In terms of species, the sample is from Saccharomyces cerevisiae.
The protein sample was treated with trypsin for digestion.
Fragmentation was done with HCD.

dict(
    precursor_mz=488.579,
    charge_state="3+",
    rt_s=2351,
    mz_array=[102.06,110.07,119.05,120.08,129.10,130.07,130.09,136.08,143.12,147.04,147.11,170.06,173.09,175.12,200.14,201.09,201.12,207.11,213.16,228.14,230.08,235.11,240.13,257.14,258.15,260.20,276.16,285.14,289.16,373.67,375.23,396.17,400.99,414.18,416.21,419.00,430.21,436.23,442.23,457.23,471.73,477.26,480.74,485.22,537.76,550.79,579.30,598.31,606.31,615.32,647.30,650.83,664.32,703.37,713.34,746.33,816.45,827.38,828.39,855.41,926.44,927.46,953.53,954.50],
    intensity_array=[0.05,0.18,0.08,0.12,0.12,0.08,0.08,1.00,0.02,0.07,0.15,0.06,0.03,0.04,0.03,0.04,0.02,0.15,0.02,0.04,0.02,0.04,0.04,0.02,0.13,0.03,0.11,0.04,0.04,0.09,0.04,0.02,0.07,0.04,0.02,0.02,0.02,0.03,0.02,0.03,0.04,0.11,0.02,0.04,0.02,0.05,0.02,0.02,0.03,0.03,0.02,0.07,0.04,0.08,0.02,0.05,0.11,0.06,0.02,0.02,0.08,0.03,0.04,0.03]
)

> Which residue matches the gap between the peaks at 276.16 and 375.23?
The residue mass of valine (V) is 99.07, which matches the gap of 99.07.

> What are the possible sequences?
YAEFHIDNVVEK (prob. 99%)

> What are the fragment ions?
y1 at 147.11; y2 at 276.16; y3 at 375.23; y6 at 703.37; y7 at 816.45; y8++ at 477.26; y9++ at 550.79; y10++ at 615.32; y11++ at 650.83; b2 at 235.11; y1-H2O at 129.10; y1-NH3 at 130.09; y2-H2O at 258.15; y10-H2O++ at 606.31; a2 at 207.11; int(AE-CO) at 173.09; int(AE) at 201.09; int(DN) at 230.08; int(FH-CO) at 257.14; int(FH) at 285.14; int(EFH) at 414.18; int(IDNV) at 442.23; int(AEFH) at 485.22; Imm-E at 102.06; Imm-H at 110.07; Imm-F at 120.08; Imm-Y at 136.08
Apparently also in the isolation window: HEHLNDITNLTNNFGGR [z=4] - y1 at 175.12; y3 at 289.16; y4 at 436.23; y6 at 664.32; b6 at 746.33